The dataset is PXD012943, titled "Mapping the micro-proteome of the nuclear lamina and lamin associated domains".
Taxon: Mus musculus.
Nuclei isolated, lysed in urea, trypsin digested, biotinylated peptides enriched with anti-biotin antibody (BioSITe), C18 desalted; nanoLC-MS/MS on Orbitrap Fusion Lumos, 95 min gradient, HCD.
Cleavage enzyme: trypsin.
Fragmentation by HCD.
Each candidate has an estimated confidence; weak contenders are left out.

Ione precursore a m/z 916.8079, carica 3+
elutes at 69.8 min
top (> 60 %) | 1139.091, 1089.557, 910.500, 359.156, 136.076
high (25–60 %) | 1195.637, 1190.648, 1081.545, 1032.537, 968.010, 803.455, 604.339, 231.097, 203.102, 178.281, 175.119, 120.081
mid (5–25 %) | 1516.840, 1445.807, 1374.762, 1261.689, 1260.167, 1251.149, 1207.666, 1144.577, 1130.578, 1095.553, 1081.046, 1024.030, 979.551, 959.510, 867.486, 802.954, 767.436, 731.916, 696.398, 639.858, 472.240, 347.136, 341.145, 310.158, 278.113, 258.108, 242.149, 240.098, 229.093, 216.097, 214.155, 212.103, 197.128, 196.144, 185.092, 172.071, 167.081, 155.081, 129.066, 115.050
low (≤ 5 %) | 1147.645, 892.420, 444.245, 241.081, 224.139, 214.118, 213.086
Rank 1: TEQIVNEDSQAAALAPNPK[Biotin]TLRR [highly likely, 90%]
Elemental formula: C116H194N36O39S | Bond coverage: 14 of 22 | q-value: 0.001 | Residues whose order the peaks leave open: T1-E2, S9-Q10, P16-R22
Annotated peaks: 175.119 y1, 203.102 a2, 212.103 internal-PN, 213.086 b2-H2O, 214.118 internal-VN, 214.155 internal-QI-CO, 216.097 internal-SQ, 231.097 b2, 240.098 internal-EQ-H2O, 242.149 internal-QI, 258.108 internal-EQ, 341.145 b3-H2O, 359.156 b3, 444.245 a4, 472.240 b4, 604.339 y8++, 639.858 y9++, 696.398 y10++, 731.916 y11++, 767.436 y12++, 802.954 y13++, 803.455 y13++ isotope, 910.500 y15++, 959.510 y16-NH3++, 968.010 y16++, 979.551 y6-NH3, 1024.030 y17-NH3++, 1032.537 y17++, 1081.046 y18-NH3++, 1081.545 y18-NH3++ isotope, 1089.557 y18++, 1130.578 y19-NH3++, 1139.091 y19++, 1190.648 y8-NH3, 1195.637 y20++, 1207.666 y8, 1251.149 y21-NH3++, 1261.689 y9-NH3, 1374.762 y10-NH3, 1445.807 y11-NH3, 1516.840 y12-NH3